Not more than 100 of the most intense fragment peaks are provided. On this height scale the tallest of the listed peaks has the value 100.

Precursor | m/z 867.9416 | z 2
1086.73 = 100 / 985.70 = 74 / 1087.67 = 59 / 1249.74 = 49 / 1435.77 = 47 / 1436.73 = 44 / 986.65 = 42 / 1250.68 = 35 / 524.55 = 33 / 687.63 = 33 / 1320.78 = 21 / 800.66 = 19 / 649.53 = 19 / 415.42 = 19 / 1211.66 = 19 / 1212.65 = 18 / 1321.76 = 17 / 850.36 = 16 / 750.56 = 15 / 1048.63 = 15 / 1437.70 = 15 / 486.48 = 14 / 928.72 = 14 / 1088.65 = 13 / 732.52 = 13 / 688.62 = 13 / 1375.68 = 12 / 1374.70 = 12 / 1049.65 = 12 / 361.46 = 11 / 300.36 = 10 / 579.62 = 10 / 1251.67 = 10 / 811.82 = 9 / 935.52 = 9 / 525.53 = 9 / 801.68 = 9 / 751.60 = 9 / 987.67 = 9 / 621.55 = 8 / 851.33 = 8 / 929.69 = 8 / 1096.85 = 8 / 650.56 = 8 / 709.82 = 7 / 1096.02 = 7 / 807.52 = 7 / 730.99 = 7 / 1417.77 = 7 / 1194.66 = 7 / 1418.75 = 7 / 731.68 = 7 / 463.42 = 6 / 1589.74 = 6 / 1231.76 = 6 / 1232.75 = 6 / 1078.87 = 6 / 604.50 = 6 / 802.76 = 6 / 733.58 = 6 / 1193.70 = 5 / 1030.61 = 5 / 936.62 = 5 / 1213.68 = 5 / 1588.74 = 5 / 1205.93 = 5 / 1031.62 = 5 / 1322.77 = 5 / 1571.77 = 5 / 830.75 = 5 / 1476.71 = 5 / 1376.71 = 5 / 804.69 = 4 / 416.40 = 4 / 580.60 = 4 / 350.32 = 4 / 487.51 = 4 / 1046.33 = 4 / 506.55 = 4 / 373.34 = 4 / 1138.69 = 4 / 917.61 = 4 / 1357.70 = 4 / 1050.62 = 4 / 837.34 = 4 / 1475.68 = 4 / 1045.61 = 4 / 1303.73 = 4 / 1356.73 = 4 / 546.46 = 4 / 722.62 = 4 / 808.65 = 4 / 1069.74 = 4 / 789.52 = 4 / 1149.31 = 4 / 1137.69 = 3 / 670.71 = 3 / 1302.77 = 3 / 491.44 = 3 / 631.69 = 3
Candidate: LWDAYTGQLYYTLK - 0.99
Mods: none; Formula: C84H119N17O23; Calculated monoisotopic mass: 1733.8665 Da; Mass error: +1.3 ppm; Intensity explained: 76%; Cleavages seen: 11 of 13; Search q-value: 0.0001; Protein match: Dynein assembly factor with WD repeat domains 1 (DAW1, Q3Y8L7); Protein positions: 163-176; Measured neutral mass: 1733.869 Da; Order not fixed by the main ion series: T12-K14
Fragment assignments: 361.46 y3; 524.55 y4; 687.63 y5; 800.66 y6; 928.72 y7; 985.70 y8; 1086.73 y9; 1249.74 y10; 1320.78 y11; 1435.77 y12; 811.82 y13²⁺; 300.36 b2; 415.42 b3; 486.48 b4; 649.53 b5; 750.56 b6; 807.52 b7; 935.52 b8; 1048.63 b9; 1211.66 b10; 1374.70 b11; 506.55 y4-H2O; 1069.74 y9-NH3; 1231.76 y10-H2O; 1232.75 y10-NH3; 1302.77 y11-H2O; 732.52 b6-H2O; 789.52 b7-H2O; 917.61 b8-H2O; 1030.61 b9-H2O; 1193.70 b10-H2O; 1194.66 b10-NH3; 1356.73 b11-H2O; 621.55 a5; 722.62 a6; 416.40 b3 isotope; 487.51 b4 isotope; 525.53 y4 isotope; 650.56 b5 isotope; 688.62 y5 isotope; 733.58 b6-H2O isotope; 751.60 b6 isotope; 801.68 y6 isotope; 808.65 b7 isotope; 929.69 y7 isotope; 936.62 b8 isotope; 986.65 y8 isotope; 1049.65 b9 isotope; 1087.67 y9 isotope; 1250.68 y10 isotope; 1321.76 y11 isotope; 1375.68 b11 isotope; 1436.73 y12 isotope

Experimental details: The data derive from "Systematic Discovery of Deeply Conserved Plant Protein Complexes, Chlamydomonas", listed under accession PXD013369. Sample organism: Chlamydomonas reinhardtii. Sample details: run type: fraction series; material: whole cells; fraction: 50. The sample was digested using trypsin. Precursor fragmentation: CID. MS2 resolution: low (0.5 m/z tolerance).